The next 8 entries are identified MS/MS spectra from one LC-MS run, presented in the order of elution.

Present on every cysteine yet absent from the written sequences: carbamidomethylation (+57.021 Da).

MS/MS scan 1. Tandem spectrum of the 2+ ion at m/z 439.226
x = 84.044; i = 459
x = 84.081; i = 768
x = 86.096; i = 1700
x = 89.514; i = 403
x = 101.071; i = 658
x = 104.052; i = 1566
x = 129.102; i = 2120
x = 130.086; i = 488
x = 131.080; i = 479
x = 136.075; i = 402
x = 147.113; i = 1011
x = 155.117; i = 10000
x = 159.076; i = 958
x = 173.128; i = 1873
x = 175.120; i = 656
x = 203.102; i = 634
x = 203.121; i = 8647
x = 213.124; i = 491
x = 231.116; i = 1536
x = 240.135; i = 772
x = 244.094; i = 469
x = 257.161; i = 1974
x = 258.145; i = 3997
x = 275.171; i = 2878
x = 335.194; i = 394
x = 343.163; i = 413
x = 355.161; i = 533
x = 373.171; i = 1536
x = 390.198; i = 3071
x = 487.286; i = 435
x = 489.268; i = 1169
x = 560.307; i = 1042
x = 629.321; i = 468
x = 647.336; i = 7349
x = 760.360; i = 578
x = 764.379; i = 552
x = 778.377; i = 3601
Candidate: VMSAVDQK (confident, 99%)
Formula: C36H64N10O13S
Explained intensity: 71%
Backbone bonds with an ion: 7 of 7
Residues whose order the peaks leave open: none
Assignments:
147.113,y1 +K
275.171,y2 +Q
390.198,y3 +D
489.268,y4 +V
560.307,y5 +A
647.336,y6 +S
778.377,y7 +M
231.116,b2 +VM
129.102,y1-H2O
130.086,y1-NH3
257.161,y2-H2O
258.145,y2-NH3
373.171,y3-NH3
629.321,y6-H2O
760.360,y7-H2O
203.121,a2
131.080,int(SA-CO)
159.076,int(SA)
244.094,int(DQ)
343.163,int(VDQ)
84.044,immonium Q-NH3
84.081,immonium K-NH3
101.071,immonium Q
104.052,immonium M

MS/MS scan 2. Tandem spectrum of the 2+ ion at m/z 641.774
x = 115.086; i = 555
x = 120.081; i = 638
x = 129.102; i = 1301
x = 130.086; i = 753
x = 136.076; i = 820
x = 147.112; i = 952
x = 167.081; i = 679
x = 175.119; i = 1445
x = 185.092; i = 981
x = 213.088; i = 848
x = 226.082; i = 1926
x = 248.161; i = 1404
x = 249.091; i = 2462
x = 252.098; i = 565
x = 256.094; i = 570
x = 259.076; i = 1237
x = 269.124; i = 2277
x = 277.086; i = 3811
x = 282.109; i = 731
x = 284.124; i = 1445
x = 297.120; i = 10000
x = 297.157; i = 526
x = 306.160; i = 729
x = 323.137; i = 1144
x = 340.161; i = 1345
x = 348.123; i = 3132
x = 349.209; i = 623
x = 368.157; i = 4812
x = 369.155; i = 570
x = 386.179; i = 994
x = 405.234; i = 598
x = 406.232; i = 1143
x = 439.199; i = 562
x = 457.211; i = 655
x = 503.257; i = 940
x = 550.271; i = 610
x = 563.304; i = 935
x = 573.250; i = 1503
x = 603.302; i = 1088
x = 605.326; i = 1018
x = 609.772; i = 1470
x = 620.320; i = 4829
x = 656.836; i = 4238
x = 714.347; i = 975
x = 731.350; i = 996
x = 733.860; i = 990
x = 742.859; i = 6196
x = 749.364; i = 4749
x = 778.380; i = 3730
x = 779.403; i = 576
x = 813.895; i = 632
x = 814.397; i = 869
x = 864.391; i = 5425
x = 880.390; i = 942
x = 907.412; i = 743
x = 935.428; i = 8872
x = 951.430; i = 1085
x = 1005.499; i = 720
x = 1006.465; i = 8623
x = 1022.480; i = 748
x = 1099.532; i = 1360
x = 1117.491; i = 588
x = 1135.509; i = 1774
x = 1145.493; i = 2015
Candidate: M[Oxidation]EAADEGGTVMR (confident, 99%)
Formula: C49H83N15O21S2
Explained intensity: 44%
Backbone bonds with an ion: 10 of 11
Residues whose order the peaks leave open: G8-T9
Assignments:
175.119,y1 +R
306.160,y2 +M
405.234,y3 +V
563.304,y5 +GT
620.320,y6 +G
749.364,y7 +E
864.391,y8 +D
935.428,y9 +A
1006.465,y10 +A
1135.509,y11 +E
277.086,b2 +M[Oxidation]E
348.123,b3 +A
731.350,y7-H2O
1117.491,y11-H2O
213.088,b2-CH4SO
259.076,b2-H2O
284.124,b3-CH4SO
249.091,a2
609.772,precursor-CH4SO²⁺

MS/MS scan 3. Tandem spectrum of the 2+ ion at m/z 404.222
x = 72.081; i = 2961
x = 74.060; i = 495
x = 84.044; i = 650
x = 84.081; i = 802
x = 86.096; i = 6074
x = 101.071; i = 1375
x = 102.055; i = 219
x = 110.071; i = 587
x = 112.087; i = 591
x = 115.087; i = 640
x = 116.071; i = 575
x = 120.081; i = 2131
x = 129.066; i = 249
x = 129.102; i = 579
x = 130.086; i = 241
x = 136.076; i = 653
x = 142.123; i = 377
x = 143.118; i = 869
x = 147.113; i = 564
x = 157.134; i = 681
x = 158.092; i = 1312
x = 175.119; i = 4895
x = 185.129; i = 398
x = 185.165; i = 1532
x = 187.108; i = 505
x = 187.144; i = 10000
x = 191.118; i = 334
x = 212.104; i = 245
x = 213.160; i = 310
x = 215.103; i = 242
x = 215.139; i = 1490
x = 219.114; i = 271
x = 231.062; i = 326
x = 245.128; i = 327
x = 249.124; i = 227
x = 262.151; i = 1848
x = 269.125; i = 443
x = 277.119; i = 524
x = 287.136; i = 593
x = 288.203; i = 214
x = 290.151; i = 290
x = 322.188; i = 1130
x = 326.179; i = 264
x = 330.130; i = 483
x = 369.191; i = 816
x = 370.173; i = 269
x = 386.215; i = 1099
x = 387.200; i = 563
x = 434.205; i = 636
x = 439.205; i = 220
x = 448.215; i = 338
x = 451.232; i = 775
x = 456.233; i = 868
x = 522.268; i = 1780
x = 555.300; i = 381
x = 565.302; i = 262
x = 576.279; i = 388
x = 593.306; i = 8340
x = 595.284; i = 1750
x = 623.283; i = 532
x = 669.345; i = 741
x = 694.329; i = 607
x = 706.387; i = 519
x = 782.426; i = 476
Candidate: TLAAFER (confident, 99%)
Formula: C36H58N10O11
Explained intensity: 62%
Backbone bonds with an ion: 5 of 6
Residues whose order the peaks leave open: F5-E6
Assignments:
175.119,y1 +R
451.232,y3 +FE
522.268,y4 +A
593.306,y5 +A
706.387,y6 +L
215.139,b2 +TL
158.092,y1-NH3
287.136,y2-NH3
434.205,y3-NH3
576.279,y5-NH3
74.060,a1
187.144,a2
157.134,int(LA-CO)
185.129,int(LA)
191.118,int(AF-CO)
219.114,int(AF)
249.124,int(FE-CO)
277.119,int(FE)
290.151,int(AAF)
84.044,immonium E-H2O
86.096,immonium L/I
102.055,immonium E
112.087,immonium R-NH3
120.081,immonium F

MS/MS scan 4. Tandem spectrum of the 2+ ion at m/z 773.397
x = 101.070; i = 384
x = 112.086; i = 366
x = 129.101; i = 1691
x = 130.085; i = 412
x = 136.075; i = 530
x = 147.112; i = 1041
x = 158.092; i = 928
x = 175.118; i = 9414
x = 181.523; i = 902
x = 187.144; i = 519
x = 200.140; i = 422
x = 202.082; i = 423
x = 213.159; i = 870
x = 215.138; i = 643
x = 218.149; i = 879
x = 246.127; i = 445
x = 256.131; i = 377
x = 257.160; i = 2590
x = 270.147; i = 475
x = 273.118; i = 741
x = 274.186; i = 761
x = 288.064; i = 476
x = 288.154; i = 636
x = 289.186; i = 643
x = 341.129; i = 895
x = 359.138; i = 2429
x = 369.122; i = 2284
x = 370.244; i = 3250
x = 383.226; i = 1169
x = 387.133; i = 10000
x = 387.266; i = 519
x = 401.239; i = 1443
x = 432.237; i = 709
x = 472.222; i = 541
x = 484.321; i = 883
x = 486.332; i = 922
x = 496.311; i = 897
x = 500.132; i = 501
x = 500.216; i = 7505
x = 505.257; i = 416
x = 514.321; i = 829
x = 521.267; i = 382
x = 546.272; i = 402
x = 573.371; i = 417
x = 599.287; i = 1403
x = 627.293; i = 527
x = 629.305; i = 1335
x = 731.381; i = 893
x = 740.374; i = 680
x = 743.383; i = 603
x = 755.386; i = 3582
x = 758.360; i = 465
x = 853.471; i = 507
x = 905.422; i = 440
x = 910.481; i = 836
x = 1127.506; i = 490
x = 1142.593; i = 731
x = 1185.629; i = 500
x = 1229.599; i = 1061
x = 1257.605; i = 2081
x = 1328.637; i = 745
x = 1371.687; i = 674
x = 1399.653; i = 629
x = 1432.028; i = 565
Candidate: GHRFEILGMTDAAK (probable, 90%)
Formula: C67H108N20O20S
Explained intensity: 20%
Backbone bonds with an ion: 9 of 13
Residues whose order the peaks leave open: G1-E5
Assignments:
147.112,y1 +K
218.149,y2 +A
289.186,y3 +A
505.257,y5 +TD
627.293,b5
740.374,b6 +I
853.471,b7 +L
910.481,b8 +G
521.267,b9²⁺ +M
1142.593,b10 +T
1257.605,b11 +D
629.305,b11²⁺
1328.637,b12 +A
1399.653,b13 +A
129.101,y1-H2O
130.085,y1-NH3
200.140,y2-H2O
1229.599,a11
1371.687,a13
112.086,immonium R-NH3

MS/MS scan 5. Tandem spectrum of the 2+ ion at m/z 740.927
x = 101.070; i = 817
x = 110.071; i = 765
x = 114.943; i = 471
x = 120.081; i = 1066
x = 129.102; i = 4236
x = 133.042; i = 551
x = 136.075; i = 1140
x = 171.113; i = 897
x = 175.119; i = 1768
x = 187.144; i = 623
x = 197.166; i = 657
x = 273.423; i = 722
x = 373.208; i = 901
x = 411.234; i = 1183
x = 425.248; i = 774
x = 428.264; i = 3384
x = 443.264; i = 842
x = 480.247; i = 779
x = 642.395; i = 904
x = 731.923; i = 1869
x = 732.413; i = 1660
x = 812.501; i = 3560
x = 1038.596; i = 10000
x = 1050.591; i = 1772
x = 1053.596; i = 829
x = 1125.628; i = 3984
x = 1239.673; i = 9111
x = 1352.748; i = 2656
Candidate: KINSPEGLTIPGVR (confident, 99%)
Formula: C65H113N19O20
Explained intensity: 75%
Backbone bonds with an ion: 8 of 13
Residues whose order the peaks leave open: P5-E6, G7-L8, T9-I10, P11-V13
Assignments:
175.119,y1 +R
428.264,y4 +PGV
642.395,y6 +TI
812.501,y8 +GL
1038.596,y10 +PE
1125.628,y11 +S
1239.673,y12 +N
1352.748,y13 +I
443.264,b4
1053.596,b10
411.234,y4-NH3
425.248,b4-H2O
731.923,precursor-H2O²⁺
732.413,precursor-NH3²⁺
171.113,int(GL)

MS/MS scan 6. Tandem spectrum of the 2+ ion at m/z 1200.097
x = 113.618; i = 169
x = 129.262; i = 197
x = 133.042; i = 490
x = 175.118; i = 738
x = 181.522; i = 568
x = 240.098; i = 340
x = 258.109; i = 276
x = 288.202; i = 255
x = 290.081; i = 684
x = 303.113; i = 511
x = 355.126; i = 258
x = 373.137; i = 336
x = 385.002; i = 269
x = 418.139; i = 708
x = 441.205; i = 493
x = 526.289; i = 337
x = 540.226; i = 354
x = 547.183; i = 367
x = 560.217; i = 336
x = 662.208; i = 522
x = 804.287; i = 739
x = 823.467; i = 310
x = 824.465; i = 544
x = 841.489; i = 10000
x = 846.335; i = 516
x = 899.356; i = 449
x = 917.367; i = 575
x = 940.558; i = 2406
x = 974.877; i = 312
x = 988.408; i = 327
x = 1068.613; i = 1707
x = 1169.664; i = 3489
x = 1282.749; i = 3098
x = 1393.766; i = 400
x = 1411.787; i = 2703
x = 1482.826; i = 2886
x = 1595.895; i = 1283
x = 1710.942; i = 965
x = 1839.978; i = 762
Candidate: AACEQEDLAELTQVPSGGAALLR (confident, 99%)
Formula: C100H167N29O37S
Explained intensity: 91%
Backbone bonds with an ion: 13 of 22
Residues whose order the peaks leave open: A1-C3, E4-Q5, P15-L21
Assignments:
175.118,y1 +R
288.202,y2 +L
841.489,y9
940.558,y10 +V
1068.613,y11 +Q
1169.664,y12 +T
1282.749,y13 +L
1411.787,y14 +E
1482.826,y15 +A
1595.895,y16 +L
1710.942,y17 +D
1839.978,y18 +E
303.113,b3 +AAC
560.217,b5 +EQ
804.287,b7 +ED
917.367,b8 +L
988.408,b9 +A
823.467,y9-H2O
824.465,y9-NH3
1393.766,y14-H2O
899.356,b8-H2O
240.098,int(EQ-H2O)
258.109,int(EQ)
290.081,int(CE)
355.126,int(QED-H2O)
373.137,int(QED)
418.139,int(CEQ)
547.183,int(CEQE)
133.042,immonium C(cam)

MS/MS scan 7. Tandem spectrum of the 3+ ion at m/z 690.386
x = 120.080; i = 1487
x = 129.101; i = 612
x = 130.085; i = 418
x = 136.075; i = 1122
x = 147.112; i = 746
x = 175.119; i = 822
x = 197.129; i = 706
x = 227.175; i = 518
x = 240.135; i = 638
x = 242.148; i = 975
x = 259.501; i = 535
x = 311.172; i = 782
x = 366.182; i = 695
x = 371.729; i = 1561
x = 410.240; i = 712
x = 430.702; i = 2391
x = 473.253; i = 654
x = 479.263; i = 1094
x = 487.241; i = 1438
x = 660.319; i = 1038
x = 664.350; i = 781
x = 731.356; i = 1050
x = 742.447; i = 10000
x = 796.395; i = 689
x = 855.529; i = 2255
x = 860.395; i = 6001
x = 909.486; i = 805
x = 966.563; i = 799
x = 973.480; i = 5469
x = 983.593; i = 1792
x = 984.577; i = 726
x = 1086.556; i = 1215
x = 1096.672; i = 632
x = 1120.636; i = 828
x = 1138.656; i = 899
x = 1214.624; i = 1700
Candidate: M[Oxidation]RENLAELLQLPAAAVSVK (probable, 90%)
Formula: C90H157N25O28S
Explained intensity: 82%
Backbone bonds with an ion: 8 of 18
Residues whose order the peaks leave open: M1-L5, P12-V18
Assignments:
147.112,y1 +K
742.447,y8
371.729,y8²⁺
855.529,y9 +L
983.593,y10 +Q
1096.672,y11 +L
660.319,b5
731.356,b6 +A
366.182,b6²⁺
860.395,b7 +E
430.702,b7²⁺
973.480,b8 +L
487.241,b8²⁺
1086.556,b9 +L
1214.624,b10 +Q
664.350,b11²⁺ +L
129.101,y1-H2O
130.085,y1-NH3
966.563,y10-NH3
796.395,b7-CH4SO
909.486,b8-CH4SO
227.175,int(LL)
240.135,int(PAA)
311.172,int(PAAA)
410.240,int(QLPA)

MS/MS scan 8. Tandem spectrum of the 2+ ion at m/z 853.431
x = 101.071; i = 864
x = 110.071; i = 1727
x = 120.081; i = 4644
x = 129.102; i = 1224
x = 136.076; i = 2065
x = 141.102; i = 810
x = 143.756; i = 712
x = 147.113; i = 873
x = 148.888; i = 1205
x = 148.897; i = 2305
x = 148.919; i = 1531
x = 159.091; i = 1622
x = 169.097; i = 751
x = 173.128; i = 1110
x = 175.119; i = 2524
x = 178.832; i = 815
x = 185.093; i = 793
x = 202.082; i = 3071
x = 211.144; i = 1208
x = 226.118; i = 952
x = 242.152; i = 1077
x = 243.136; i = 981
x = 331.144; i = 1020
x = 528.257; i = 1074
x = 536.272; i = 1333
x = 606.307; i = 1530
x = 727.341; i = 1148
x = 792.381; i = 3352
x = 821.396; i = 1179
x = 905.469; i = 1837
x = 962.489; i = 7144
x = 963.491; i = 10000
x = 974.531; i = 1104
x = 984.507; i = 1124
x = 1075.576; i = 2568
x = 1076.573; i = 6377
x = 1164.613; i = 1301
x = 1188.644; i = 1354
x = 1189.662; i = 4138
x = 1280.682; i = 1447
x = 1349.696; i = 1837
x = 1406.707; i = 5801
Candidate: SNVGCLLGLWASCLR (confident, 99%)
Formula: C73H120N22O21S2
Explained intensity: 30%
Backbone bonds with an ion: 8 of 14
Residues whose order the peaks leave open: S1-N2, V3-C5, A11-L14
Assignments:
175.119,y1 +R
606.307,y5
792.381,y6 +W
905.469,y7 +L
962.489,y8 +G
1075.576,y9 +L
1188.644,y10 +L
202.082,b2 +SN
727.341,b7-NH3
331.144,int(GCL)
159.091,immonium W

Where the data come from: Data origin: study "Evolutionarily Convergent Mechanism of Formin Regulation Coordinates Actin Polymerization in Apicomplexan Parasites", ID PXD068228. The sample was obtained from Toxoplasma gondii ME49. Sample details: strain: ME49; extract: in-gel tryptic digest. Digestion protease: trypsin. MS/MS acquired on Orbitrap Eclipse.